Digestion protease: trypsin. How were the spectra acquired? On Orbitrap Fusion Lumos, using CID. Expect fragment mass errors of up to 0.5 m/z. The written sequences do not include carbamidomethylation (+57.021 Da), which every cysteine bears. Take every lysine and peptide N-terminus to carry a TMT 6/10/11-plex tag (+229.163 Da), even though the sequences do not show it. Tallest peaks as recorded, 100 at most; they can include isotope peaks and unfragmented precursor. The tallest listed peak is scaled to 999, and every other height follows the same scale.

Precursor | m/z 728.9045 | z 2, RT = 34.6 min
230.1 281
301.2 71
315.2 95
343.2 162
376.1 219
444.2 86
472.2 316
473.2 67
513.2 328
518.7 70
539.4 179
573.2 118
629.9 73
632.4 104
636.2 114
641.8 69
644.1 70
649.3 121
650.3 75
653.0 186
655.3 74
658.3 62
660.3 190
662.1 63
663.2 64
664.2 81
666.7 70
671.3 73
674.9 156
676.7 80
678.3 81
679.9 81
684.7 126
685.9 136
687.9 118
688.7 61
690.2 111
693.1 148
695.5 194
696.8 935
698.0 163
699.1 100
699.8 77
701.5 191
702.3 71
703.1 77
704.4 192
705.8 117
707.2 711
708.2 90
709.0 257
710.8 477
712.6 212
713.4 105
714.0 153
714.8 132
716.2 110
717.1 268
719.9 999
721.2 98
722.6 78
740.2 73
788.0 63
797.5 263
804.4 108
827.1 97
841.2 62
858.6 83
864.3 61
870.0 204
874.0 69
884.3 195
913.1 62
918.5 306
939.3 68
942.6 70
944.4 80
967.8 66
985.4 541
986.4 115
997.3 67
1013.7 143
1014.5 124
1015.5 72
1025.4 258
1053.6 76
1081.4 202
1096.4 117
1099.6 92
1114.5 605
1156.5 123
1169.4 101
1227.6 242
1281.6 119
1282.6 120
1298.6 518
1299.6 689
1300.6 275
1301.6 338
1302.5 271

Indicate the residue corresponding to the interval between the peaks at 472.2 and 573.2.
The separation is 101.0, consistent with threonine (T) at residue mass 101.0.

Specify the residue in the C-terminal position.
Residue: lysine (K).

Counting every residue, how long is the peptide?
Length: 9 residues.

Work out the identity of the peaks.
376.1  y1
539.4  y2
740.2  y4
797.5  y5
884.3  y6
985.4  y7
1114.5  y8
343.2  b1
472.2  b2
573.2  b3
660.3  b4
717.1  b5
804.4  b6
918.5  b7
1081.4  b8
636.2  y3-NH3
315.2  a1
444.2  a2
719.9  parent-H2O++
473.2  b2 13C
986.4  y7 13C

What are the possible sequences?
IETSGSNYK
Conf.: near certain, 99%

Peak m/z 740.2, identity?
Assignment for m/z 740.2: y4, i.e. the last 4 residues (SNYK), charge 1+.

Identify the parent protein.
E3 ubiquitin-protein ligase XIAP (XIAP, A0A8D0MNT4), residues 517 to 525.

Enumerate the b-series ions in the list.
b1, b2, b3, b4, b5, b6, b7 and b8.